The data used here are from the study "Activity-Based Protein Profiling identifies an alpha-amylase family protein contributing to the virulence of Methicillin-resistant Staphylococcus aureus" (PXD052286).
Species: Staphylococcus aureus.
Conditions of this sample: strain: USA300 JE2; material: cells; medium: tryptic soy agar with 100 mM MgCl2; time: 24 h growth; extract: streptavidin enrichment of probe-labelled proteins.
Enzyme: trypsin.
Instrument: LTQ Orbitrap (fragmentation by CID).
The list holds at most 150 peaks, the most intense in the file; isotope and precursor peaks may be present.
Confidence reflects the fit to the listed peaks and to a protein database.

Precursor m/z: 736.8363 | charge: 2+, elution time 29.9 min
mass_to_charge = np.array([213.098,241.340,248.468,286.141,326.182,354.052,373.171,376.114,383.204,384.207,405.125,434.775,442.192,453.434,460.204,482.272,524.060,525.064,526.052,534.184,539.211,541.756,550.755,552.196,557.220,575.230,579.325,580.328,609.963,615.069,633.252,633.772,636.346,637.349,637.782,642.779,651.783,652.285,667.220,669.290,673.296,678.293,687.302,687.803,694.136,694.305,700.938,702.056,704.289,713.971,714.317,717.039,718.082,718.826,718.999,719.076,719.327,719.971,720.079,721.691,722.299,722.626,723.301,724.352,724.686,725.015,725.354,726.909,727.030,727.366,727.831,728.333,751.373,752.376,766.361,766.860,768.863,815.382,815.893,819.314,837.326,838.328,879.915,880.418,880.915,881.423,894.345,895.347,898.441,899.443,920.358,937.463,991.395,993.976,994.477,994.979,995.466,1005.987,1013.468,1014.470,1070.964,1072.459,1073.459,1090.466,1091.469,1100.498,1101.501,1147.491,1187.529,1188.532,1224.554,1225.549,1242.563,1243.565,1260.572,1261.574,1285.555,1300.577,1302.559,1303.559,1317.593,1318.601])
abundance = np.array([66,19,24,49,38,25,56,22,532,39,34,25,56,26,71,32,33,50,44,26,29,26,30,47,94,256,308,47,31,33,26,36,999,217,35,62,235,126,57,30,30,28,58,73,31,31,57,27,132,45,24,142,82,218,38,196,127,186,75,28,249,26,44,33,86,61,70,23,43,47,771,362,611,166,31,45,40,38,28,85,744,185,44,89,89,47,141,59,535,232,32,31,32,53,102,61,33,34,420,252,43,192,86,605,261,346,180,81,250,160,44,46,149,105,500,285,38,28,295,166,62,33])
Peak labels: 213.10: y2, 326.18: y3, 383.20: y4, 482.27: y5, 579.33: y6, 636.35: y7, 751.37: y8, 898.44: y9, 1013.47: y10, 1100.50: y11, 550.76: y11²⁺, 1187.53: y12, 1302.56: y13, 651.78: y13²⁺, 687.30: y14²⁺, 286.14: b3, 373.17: b4, 460.20: b5, 575.23: b6, 722.30: b7, 837.33: b8, 894.35: b9, 991.40: b10, 1090.47: b11, 1147.49: b12, 1260.57: b13, 1317.59: b14, 995.47: y10-H2O, 642.78: y13-H2O²⁺, 678.29: y14-H2O²⁺, 442.19: b5-H2O, 557.22: b6-H2O, 704.29: b7-H2O, 819.31: b8-H2O, 1072.46: b11-H2O, 1242.56: b13-H2O, 694.31: a7, 727.83: precursor-H2O²⁺, 405.13: internal DSSD, 384.21: y4 iso1, 580.33: y6 iso1, 637.35: y7 iso1, 652.29: y13²⁺ iso1, 687.80: y14²⁺ iso1, 723.30: b7 iso1, 728.33: precursor-H2O²⁺ iso1, 752.38: y8 iso1, 838.33: b8 iso1, 895.35: b9 iso1, 899.44: y9 iso1, 1014.47: y10 iso1, 1073.46: b11-H2O iso1, 1091.47: b11 iso1, 1101.50: y11 iso1, 1188.53: y12 iso1, 1243.57: b13-H2O iso1, 1261.57: b13 iso1, 1303.56: y13 iso1, 1318.60: b14 iso1
Best candidate: VADSSDFDGPVGIGH
Estimated probability: 99%
Modified residues: none; Elemental formula: C63H93N17O24; Mass error: +0.1 ppm; Backbone bonds with an ion: 14 of 14; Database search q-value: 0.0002; Stretches of unproven order: none